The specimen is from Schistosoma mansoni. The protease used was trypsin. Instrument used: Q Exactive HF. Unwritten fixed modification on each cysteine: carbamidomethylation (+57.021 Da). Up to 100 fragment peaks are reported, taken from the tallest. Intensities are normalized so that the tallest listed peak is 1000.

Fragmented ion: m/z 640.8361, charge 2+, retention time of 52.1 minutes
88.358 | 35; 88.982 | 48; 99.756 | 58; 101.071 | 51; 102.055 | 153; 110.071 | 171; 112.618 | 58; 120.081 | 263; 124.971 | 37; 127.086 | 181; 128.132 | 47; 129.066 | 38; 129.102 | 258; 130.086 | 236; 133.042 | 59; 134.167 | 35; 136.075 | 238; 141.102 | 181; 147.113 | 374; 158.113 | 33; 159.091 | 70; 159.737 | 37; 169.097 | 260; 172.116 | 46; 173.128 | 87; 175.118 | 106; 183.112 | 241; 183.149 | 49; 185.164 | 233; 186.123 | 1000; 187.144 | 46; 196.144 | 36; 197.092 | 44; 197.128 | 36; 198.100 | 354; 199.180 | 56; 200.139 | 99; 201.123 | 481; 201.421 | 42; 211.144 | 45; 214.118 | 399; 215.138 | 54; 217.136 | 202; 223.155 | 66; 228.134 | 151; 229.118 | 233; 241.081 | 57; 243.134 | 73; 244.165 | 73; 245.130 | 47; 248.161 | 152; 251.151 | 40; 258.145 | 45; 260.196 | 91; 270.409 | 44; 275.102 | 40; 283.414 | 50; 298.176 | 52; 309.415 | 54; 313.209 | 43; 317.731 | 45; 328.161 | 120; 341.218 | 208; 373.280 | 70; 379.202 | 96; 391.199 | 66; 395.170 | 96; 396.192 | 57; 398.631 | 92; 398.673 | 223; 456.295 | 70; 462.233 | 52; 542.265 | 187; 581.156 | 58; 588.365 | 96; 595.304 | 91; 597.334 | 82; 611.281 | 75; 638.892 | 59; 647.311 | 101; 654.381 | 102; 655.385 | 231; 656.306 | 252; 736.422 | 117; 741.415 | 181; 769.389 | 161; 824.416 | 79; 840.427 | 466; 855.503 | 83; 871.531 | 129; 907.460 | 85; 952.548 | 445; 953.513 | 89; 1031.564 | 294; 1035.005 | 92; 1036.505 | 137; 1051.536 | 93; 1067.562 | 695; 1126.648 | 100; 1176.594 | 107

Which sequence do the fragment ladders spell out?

Precursor record: m/z 640.8361 | charge 2+ | neutral mass 1279.658 Da.

y series (read from the C-terminus; start 19.018, water plus a proton):
y1 147.113: +128.095 = K
y2 248.161: +101.048 = T
y3 379.202: +131.041 = M
y4 542.265: +163.063 = Y
y5 656.306: +114.041 = N
y6 769.389: +113.083 = L/I
y7 840.427: +71.038 = A
y8 953.513: +113.086 = L/I
y9 1067.562: +114.049 = N
Gap from the last y ion to MH+: 213.10 = a gap that may be G + R, or N + V (this step gives no order)

b series, read from the N-terminus, beginning at a proton (1.007):
b2 214.118: +213.111 = a gap that may be G + R, or N + V (this step gives no order)
b3 328.161: +114.043 = N

What the steps support is (213.111 Da)NLALNYMTK; they leave the rest open. L = Leu or Ile.

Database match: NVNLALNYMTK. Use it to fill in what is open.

213.111 = NV (calculated 213.111)
Total: 1279.659 Da calculated, 1279.658 Da from the precursor.

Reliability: almost certain, 99%
Matched peaks:
y1: 147.113
y2: 248.161
y3: 379.202
y4: 542.265
y5: 656.306
y6: 769.389
y7: 840.427
y8: 953.513
y9: 1067.562
b2: 214.118
b3: 328.161
y1-18: 129.102
y1-17: 130.086
b2-17: 197.092
a2: 186.123
int LNY: 391.199
int ALNY: 462.233
imm(Y): 136.075